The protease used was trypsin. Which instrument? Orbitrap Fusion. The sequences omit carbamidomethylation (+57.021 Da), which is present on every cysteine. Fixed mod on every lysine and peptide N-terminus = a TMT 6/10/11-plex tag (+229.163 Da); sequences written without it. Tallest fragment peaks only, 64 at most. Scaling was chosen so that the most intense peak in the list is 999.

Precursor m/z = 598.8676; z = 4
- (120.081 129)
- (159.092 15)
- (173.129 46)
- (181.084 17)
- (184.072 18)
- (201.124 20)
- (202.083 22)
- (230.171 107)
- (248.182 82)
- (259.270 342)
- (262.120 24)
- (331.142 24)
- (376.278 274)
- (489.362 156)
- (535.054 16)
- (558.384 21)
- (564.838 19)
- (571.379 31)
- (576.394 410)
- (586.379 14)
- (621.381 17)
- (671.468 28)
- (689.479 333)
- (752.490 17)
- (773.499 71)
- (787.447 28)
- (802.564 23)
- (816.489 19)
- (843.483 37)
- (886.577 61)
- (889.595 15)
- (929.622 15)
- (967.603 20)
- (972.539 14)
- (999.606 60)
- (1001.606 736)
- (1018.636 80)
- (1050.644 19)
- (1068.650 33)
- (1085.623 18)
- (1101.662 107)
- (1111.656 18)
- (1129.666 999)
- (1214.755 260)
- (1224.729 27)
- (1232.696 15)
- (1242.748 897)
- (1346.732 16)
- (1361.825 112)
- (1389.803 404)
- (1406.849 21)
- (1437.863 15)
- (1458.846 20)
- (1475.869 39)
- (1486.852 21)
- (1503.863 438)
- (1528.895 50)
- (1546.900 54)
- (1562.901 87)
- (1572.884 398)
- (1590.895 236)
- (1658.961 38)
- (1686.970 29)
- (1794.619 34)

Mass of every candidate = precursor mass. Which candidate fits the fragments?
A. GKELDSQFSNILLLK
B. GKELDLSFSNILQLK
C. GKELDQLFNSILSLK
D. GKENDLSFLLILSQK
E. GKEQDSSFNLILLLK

Candidate C, GKELDQLFNSILSLK. Number of matched b and y ions: 5 for A, 5 for B, 13 for C, 2 for D and 3 for E.

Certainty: 99%
Assigned peaks:
* 1129.666 = b6
* 1242.748 = b7
* 1001.606 = b5
* 1503.863 = b9
* 576.394 = y3
* 1572.884 = b10-H2O
* 689.479 = y4
* 376.278 = y1
* 1214.755 = a7
* 1590.895 = b10
* 489.362 = y2
* 120.081 = immonium F
* 230.171 = whole tag
* 1562.901 = a10
* 773.499 = b3
* 886.577 = b4
* 173.129 = SI-CO internal
* 1475.869 = a9
* 843.483 = b11-H2O^2
* 671.468 = y4-H2O
* 1224.729 = b7-H2O
* 262.120 = FN internal
* 802.564 = y5
* 202.083 = NS internal
* 558.384 = y3-H2O
* 201.124 = SI internal
* 1111.656 = b6-H2O
* 184.072 = NS-H2O internal
* 889.595 = y6